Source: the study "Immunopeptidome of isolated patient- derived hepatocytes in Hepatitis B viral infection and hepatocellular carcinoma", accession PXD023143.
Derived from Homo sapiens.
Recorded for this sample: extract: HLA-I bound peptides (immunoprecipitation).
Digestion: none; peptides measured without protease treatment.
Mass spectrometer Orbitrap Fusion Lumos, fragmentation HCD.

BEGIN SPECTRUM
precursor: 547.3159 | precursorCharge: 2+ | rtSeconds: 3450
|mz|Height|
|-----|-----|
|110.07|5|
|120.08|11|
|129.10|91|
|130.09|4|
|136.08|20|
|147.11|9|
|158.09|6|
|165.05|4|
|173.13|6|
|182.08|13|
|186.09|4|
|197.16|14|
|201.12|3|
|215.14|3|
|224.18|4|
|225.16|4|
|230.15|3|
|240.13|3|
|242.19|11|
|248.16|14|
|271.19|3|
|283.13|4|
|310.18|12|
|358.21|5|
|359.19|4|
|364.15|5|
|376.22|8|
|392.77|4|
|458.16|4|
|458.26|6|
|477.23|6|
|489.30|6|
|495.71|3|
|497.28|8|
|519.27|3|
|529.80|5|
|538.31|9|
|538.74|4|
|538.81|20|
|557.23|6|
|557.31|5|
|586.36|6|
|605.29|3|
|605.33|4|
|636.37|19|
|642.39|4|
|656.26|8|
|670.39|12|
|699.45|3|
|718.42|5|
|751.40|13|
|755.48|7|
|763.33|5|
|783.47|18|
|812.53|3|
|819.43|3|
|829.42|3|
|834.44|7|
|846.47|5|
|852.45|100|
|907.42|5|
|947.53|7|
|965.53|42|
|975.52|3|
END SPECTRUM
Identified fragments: y1 +K at 147.11 | y2 +T at 248.16 | y3 +Q at 376.22 | y4 +L at 489.30 | y5 +F at 636.37 | y6 +D at 751.40 | y7 +T at 852.45 | y8 +I at 965.53 | b2 +KI at 242.19 | b4 +TD at 458.26 | b5 +F at 605.33 | b6 +L at 718.42 | b7 +Q at 846.47 | b8 +T at 947.53 | y1-H2O at 129.10 | y1-NH3 at 130.09 | y2-H2O at 230.15 | y3-H2O at 358.21 | y3-NH3 at 359.19 | y5-NH3^2 at 310.18 | y7-H2O at 834.44 | b2-H2O at 224.18 | b2-NH3 at 225.16 | parent-H2O^2 at 538.31 | parent-NH3^2 at 538.81 | IT internal at 215.14 | TDF internal at 364.15 | ITDF internal at 477.23 | imm. F at 120.08
Peptide matches:
1) KITDFLQTK (near certain)
Modifications: none; Elemental formula: C50H84N12O15; Monoisotopic mass: 1092.6179 Da; Mass error: -0.6 ppm; Cleavages seen: 8 of 8; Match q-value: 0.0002; Protein match: Tigger transposable element-derived protein 6 (TIGD6, Q17RP2); Position in protein: 513-521; Order taken from the database: none